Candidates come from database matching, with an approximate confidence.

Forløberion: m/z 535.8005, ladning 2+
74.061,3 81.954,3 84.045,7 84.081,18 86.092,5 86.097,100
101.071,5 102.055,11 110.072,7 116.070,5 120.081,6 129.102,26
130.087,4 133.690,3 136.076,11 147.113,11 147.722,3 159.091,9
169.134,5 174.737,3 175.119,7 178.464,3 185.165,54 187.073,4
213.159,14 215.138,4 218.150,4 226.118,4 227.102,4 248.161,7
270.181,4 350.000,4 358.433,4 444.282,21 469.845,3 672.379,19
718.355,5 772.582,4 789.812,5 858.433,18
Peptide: VIGEPMPVTK
Probability: 0.99
Molecular formula: C48H83N11O14S; Calculated mass: 1069.5842 Da; Bonds covered: 6 of 9; Precursor neutral mass: 1069.586 Da; Order taken from the database: V1-I2, P5-M6, P7-V8
Fragment matches: 74.061 [immonium T], 84.045 [immonium E-H2O], 84.081 [immonium K-NH3], 86.097 [immonium L/I], 102.055 [immonium E], 129.102 [y1-H2O], 130.087 [y1-NH3], 147.113 [y1], 185.165 [a2], 187.073 [GE internal], 213.159 [b2], 227.102 [EP internal], 248.161 [y2], 270.181 [b3], 444.282 [y4], 672.379 [y6], 858.433 [y8]

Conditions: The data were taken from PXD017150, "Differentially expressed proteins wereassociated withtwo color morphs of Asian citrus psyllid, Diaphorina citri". Organism: Diaphorina citri. Proteolysis was carried out with trypsin. The mass spectrometer used for acquisition was Q Exactive.